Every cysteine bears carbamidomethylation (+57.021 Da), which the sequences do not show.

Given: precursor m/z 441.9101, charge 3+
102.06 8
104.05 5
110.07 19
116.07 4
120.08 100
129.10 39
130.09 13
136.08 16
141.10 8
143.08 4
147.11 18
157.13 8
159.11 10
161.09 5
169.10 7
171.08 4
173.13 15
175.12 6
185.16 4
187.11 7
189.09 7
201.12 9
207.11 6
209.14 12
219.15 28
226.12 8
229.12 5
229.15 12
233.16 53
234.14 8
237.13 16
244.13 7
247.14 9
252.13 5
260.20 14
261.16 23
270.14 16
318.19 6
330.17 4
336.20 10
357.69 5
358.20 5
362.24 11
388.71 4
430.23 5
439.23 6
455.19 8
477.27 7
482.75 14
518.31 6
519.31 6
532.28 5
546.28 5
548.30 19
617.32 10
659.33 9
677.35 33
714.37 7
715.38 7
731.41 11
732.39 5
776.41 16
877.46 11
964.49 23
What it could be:
1. LFVSTVEADKSK, 99%
Mods: none
Chemical formula: C59H98N14O20
Mass error: +0.2 ppm
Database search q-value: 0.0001
Residues whose order the peaks leave open: L1-F2
Marked peaks:
ion	m/z
imm F	120.08
a2	233.16
y1-H2O	129.10
y6	677.35
internal-FV-CO	219.15
b2	261.16
y9	964.49
b5	548.30
y1	147.11
b7	776.41
internal-TV-CO	173.13
y9++	482.75
y1-NH3	130.09
y3	362.24
y8	877.46
internal-VS-CO	159.11
internal-TV	201.12
y6-H2O	659.33
internal-FV	247.14
imm E	102.06
y2	234.14
internal-DK	244.13
y4	477.27
internal-VS	187.11
internal-ST	189.09
internal-VS-H2O	169.10
y8++	439.23
internal-VE	229.12
internal-ST-CO	161.09
y8-H2O++	430.23
y10++	532.28
y6-H2O++	330.17
y7++	388.71
internal-ST-H2O	171.08

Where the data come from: Recorded for this sample: organism: human gut metagenome; material: feces; clinical group: healthy; extract: protein fraction from sequential DNA/RNA/protein extraction, in-gel tryptic digest. The digest was prepared with trypsin. The mass spectrometer was Q Exactive HF.